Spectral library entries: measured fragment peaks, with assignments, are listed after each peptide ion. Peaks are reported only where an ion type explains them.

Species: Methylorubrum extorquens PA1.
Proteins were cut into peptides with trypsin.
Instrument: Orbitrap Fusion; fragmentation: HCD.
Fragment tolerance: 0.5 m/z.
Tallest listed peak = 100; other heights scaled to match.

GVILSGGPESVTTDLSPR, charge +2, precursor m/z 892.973
(270.14, 100) <b3+>
(272.13, 47) <y2+>
(359.16, 18) <y3+>
(383.33, 9) <b4+>
(442.25, 14) <a5+>
(472.42, 11) <y4+>
(587.42, 16) <y5+>
(758.61, 23) <y15++>
(789.69, 33) <y7+>
(815.04, 22) <y16++>
(888.63, 10) <y8+>
(1201.77, 46) <y11+>
(1315.75, 16) <y13+>
(1402.82, 34) <y14+>
(1403.90, 14) <y14+ isotope>
Posterior probability: 0.99

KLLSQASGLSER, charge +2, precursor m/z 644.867
(175.19, 24) <y1+>
(242.27, 51) <b2+>
(355.36, 31) <b3+>
(391.20, 17) <y3+>
(424.37, 22) <b4-H2O+ or y8++>
(442.52, 22) <b4+>
(636.31, 65) <prec-H2O++>
(648.50, 38) <y6+>
(719.59, 74) <y7+>
(720.65, 25) <y7+ isotope>
(847.60, 42) <y8+>
(848.70, 18) <y8+ isotope>
(934.56, 81) <y9+>
(1047.71, 100) <y10+>
(1160.71, 46) <y11+>
Posterior probability: 0.99